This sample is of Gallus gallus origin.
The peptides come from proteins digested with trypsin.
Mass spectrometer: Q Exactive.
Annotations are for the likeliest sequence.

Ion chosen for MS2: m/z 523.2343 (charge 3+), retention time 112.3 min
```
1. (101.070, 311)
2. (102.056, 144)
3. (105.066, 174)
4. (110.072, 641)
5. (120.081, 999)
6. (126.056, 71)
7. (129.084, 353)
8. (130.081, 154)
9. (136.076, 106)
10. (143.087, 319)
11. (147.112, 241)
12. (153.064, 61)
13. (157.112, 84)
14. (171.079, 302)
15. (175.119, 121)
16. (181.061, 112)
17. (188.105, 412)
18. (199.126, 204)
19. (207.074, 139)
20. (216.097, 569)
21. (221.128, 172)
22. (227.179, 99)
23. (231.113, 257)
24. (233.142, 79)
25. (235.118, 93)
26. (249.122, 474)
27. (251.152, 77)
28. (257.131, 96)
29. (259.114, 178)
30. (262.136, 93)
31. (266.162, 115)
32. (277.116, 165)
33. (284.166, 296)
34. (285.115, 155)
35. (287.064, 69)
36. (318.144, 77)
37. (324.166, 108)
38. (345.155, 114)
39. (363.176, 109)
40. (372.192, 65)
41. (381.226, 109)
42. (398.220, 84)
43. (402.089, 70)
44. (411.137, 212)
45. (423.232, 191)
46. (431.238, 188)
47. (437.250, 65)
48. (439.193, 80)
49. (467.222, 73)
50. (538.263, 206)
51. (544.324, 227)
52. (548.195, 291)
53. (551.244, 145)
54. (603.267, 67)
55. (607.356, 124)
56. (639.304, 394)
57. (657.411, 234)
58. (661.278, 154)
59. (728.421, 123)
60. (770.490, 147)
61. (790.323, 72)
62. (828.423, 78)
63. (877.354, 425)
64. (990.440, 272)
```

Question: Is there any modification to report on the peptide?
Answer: Yes; methylthio (MMTS) blocking on C11.

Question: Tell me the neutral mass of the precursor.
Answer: 1566.681 Da, the result of (m/z minus 1.00728) times 3.

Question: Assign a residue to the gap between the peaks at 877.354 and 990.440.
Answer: The gap is 113.086, which matches leucine or isoleucine (L/I), residue mass 113.084.

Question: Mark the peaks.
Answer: y1+ +K 147.112; y2+ +D 262.136; y3+ +C(+45.99) 411.137; y4+ +H 548.195; y5+ +L 661.278; y6+ +E 790.323; y7+ +S 877.354; y8+ +L 990.440; y10++ +SQ 603.267; b2+ +NT 216.097; y9-NH3++ 551.244; b3-H2O+ 345.155; a2+ 188.105; internal HC(+45.99)D 402.089; internal SELH 467.222; immonium Q 101.070; immonium E 102.056; immonium H 110.072; immonium F 120.081

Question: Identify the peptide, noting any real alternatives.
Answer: NTFSQLSELHC(+45.99)DK
Probability correct: 99%

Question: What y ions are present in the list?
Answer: y1, y2, y3, y4, y5, y6, y7, y8 and y10.